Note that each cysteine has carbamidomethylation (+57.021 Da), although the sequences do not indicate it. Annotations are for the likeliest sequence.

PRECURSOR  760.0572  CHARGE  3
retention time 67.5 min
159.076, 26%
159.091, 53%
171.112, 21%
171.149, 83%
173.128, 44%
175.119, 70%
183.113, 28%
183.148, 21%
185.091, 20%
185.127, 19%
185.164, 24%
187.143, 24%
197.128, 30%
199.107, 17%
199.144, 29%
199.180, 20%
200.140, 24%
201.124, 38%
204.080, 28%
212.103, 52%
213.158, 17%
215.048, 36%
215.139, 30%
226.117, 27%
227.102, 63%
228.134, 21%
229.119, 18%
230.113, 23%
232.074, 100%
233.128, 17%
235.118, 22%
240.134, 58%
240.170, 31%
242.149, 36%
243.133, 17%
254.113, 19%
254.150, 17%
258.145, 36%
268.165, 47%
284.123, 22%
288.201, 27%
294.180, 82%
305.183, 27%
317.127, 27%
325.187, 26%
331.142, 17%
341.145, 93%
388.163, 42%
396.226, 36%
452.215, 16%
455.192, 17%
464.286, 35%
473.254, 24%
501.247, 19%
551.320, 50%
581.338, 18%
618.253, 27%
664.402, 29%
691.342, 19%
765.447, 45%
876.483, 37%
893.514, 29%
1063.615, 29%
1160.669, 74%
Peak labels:
b2 232.074
internal PEN 341.145
y2 294.180
y11 1160.669
internal LSG-H2O 240.134
internal GGP 212.103
y5 551.320
internal PGI 268.165
y7 765.447
b4 388.163
y8-NH3 876.483
internal LSG 258.145
internal PGIQ 396.226
y4 464.286
y8 893.514
y10 1063.615
y6 664.402
a2 204.080
internal CVG 317.127
internal IGGP 325.187
a5 473.254
internal GPE 284.123
internal GIG 228.134
b5 501.247
b3 331.142
Leading candidate: ACVGIGGPENYPGIQTLSGLFK (99%)
Mass error: +1.5 ppm
Share of listed intensity explained: 49%
Bonds covered: 12 of 21
Precursor neutral mass: 2277.150 Da

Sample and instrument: The enzyme used for digestion was trypsin. Fragmentation technique: HCD.